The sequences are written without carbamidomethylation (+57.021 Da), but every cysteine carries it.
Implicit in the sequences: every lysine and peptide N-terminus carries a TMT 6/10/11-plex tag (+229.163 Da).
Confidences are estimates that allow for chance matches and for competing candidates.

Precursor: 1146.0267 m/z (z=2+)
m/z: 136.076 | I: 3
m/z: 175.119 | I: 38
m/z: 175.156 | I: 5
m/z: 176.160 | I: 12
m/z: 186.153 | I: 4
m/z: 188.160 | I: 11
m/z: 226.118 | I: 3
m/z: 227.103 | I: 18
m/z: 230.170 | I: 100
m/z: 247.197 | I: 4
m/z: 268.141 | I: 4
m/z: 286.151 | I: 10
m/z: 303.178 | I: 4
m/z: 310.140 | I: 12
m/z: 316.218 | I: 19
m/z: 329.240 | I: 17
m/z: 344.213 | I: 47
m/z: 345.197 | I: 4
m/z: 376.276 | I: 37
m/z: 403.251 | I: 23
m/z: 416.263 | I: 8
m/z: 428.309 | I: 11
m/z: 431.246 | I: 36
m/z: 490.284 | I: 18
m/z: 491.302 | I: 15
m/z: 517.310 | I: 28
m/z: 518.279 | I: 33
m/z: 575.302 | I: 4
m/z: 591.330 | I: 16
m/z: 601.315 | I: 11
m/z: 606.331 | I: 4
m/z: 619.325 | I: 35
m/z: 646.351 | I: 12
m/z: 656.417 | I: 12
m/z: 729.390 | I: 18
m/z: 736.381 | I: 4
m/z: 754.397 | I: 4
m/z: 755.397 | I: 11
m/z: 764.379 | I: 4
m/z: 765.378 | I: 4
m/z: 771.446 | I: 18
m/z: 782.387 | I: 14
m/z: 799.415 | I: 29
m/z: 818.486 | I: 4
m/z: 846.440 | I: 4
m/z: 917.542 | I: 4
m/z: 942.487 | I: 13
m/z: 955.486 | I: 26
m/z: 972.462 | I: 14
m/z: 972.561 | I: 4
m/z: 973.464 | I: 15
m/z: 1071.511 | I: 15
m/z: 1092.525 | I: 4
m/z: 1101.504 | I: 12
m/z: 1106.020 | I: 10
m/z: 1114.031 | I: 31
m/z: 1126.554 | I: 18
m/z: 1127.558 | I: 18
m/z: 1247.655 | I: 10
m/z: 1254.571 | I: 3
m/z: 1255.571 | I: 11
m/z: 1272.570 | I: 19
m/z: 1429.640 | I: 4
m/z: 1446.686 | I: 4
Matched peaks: 136.076: Imm-Y, 175.119: y1+, 227.103: int PE, 230.170: tag ion, 286.151: y2-NH3+, 303.178: y2+, 316.218: a1+, 344.213: b1+, 403.251: a2+, 416.263: y3+, 431.246: b2+, 490.284: a3+, 517.310: y4+, 518.279: b3+, 591.330: a4+, 601.315: b4-H2O+, 619.325: b4+, 646.351: y5+, 729.390: y6-CH4SO+, 754.397: a5+, 764.379: b5-H2O+, 782.387: b5+, 955.486: y8-CH4SO+, 972.462: b6+, 973.464: b6+ iso1, 1101.504: b7+, 1114.031: precursor-CH4SO++, 1126.554: y10-CH4SO+, 1127.558: y10-CH4SO+ iso1, 1254.571: b9-H2O+, 1272.570: b9+
Best match: NSSTYW(kyn)EGNPEM(ox)ETLQR
Probability: 0.75
Not ruled out: NSSTYW(kyn)EGNP(ox)EMETLQR, probability 0.15
The site of the modification is ambiguous.
Protein: Threonine--tRNA ligase 2, cytoplasmic (Tars3, Q8BLY2)
Position in protein: 347-363
Organism: Mus musculus

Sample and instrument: Material from Mus musculus was analysed. Recorded for this sample: strain: C57BL/6 background; material: tibialis anterior muscle; health: mixed: healthy and Duchenne muscular dystrophy models; time: 16 weeks of age; multiplexed genotypes: wild type, mdx, mdx52 (3 mice each); fraction: IEF fraction 35. Digestion of the proteins employed trypsin. Recorded with HCD fragmentation (instrument: Q Exactive).